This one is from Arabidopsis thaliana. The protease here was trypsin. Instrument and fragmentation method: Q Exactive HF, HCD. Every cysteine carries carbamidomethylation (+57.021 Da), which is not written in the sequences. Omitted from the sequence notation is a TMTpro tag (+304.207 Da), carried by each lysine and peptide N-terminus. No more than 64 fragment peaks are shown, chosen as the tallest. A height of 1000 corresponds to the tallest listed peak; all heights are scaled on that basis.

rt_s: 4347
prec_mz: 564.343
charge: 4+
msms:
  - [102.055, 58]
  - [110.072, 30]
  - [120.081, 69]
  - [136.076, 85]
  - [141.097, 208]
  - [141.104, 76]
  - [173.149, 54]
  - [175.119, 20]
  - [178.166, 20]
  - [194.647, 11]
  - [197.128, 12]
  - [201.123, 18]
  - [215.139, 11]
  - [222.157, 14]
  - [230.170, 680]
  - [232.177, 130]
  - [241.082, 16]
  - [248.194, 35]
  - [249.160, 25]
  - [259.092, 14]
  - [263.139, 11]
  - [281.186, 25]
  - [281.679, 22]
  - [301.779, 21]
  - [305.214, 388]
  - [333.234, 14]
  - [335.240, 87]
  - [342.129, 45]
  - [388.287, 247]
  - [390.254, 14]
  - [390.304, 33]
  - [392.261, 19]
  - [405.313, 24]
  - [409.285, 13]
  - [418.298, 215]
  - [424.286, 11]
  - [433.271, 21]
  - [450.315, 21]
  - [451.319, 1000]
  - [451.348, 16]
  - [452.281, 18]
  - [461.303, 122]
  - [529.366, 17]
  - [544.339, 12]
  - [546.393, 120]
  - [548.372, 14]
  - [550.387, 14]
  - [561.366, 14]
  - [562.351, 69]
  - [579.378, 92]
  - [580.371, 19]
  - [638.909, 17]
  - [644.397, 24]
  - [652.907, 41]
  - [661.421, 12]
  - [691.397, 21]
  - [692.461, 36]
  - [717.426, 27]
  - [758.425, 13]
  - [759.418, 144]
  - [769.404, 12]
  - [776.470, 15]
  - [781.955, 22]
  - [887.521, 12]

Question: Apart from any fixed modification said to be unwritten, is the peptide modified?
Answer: No modification to report.

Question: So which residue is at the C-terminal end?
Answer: Lysine, K.

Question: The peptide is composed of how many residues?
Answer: Length: 11 residues.

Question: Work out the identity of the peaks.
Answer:
451.319,y1 +K
579.378,y2 +Q
692.461,y3 +I
418.298,b1 +L
644.397,b3 +PE
759.418,b4 +D
652.907,b6 2+ +IK
717.426,b7 2+ +E
781.955,b8 2+ +E
561.366,y2-H2O
562.351,y2-NH3
281.679,y2-NH3 2+
390.304,a1
342.129,int. PED
661.421,int. DIK
691.397,int. KEE
102.055,immonium E
305.214,tag ion

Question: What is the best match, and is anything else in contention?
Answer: LPEDIKEEIQK
Posterior probability: 99%
Could also be: none found